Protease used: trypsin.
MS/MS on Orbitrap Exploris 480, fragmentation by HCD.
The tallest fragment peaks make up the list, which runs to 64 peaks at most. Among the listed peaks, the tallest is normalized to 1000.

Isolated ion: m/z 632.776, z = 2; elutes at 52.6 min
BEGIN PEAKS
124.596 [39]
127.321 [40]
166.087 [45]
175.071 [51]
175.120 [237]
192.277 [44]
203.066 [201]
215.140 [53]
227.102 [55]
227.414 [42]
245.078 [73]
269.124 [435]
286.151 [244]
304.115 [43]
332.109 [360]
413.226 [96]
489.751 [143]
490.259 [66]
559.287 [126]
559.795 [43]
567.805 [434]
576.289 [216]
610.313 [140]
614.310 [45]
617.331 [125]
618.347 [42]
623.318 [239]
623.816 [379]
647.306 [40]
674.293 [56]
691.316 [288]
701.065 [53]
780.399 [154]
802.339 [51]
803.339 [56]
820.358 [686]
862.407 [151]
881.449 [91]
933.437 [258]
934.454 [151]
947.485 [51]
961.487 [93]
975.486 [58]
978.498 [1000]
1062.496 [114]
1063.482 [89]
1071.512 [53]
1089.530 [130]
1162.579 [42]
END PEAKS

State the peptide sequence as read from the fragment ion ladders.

With a charge of 2+, the precursor at m/z 632.776 amounts to 1263.537 Da as a neutral molecule.

The y series is read from the C-terminus and starts from water plus a proton (19.018):
y1 175.120: +156.102 = R
y3 413.226: +238.106 = a gap that fits H + T (order open)
y4 576.289: +163.063 = Y
y5 691.316: +115.027 = D
y6 820.358: +129.042 = E
y7 933.437: +113.079 = L/I
y8 1062.496: +129.059 = E
Interval from the last y ion to the full peptide (MH+): 202.05 = a gap that fits D + S (order open)

b series | from N-terminus | start H+ (1.007):
b2 203.066: +202.059 = a gap that fits A + M, or D + S (order open)
b3 332.109: +129.043 = E

That gives <202.059>ELEDY<238.106>R; these steps do not settle the rest. I and L are not distinguished.

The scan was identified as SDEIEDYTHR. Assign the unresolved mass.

202.059 Da is SD, whose residues add up to 202.059.
238.106 Da is TH, whose residues add up to 238.107.
The whole peptide comes to 1263.537 Da, against 1263.537 measured.

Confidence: 0.99
Identified fragments: 175.12 y1 +R, 413.23 y3 +TH, 576.29 y4 +Y, 691.32 y5 +D, 820.36 y6 +E, 933.44 y7 +I, 1062.50 y8 +E, 203.07 b2 +SD, 332.11 b3 +E, 674.29 y5-NH3, 803.34 y6-NH3, 175.07 a2, 304.12 a3